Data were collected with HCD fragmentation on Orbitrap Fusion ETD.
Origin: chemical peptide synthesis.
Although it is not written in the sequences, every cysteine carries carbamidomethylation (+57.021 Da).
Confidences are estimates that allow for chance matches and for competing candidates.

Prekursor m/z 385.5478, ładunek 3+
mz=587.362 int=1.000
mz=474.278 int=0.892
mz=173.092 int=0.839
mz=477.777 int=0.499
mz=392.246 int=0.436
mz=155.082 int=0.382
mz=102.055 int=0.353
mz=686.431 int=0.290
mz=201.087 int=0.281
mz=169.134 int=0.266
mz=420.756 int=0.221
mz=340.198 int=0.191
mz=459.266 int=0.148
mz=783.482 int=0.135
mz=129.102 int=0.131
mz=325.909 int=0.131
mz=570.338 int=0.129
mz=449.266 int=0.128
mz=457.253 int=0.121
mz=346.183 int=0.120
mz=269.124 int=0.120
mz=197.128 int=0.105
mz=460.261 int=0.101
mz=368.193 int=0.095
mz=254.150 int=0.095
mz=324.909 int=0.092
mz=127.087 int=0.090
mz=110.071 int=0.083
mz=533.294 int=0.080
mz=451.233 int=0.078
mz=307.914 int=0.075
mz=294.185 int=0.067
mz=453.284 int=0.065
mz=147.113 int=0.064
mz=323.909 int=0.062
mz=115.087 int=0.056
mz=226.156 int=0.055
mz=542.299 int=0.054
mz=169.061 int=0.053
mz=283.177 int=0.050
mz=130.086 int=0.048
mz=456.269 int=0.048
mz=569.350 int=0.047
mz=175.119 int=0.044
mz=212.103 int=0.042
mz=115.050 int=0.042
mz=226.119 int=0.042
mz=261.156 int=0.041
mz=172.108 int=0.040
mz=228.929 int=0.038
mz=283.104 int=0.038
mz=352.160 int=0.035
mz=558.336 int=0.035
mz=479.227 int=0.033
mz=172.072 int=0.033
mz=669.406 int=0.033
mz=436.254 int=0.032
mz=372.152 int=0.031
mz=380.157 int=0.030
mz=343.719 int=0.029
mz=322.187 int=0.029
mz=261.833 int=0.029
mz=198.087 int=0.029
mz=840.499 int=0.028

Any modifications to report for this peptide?
No, none to report.

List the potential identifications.
* AEGGGPVLGRNK, 0.99

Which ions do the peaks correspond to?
{"imm E": 102.055, "int GG": 115.050, "int GP-CO": 127.087, "y1-H2O": 129.102, "y1-NH3": 130.086, "y1": 147.113, "int GP": 155.082, "int PV-CO": 169.134, "int GGG": 172.072, "a2": 173.092, "int PV": 197.128, "b2": 201.087, "int GGP": 212.103, "int GPV": 254.150, "y2": 261.156, "int GGGP": 269.124, "y5++": 294.185, "y6++": 343.719, "b5": 372.152, "y7++": 392.246, "y8++": 420.756, "y9++": 449.266, "y4-H2O": 456.269, "y4-NH3": 457.253, "y4": 474.278, "y10++": 477.777, "y11-H2O++": 533.294, "y11++": 542.299, "y5-NH3": 570.338, "y5": 587.362, "y6-NH3": 669.406, "y6": 686.431, "y7": 783.482, "y8": 840.499}

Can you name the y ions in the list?
y1, y2, y4, y5, y6, y7, y8, y9, y10 and y11.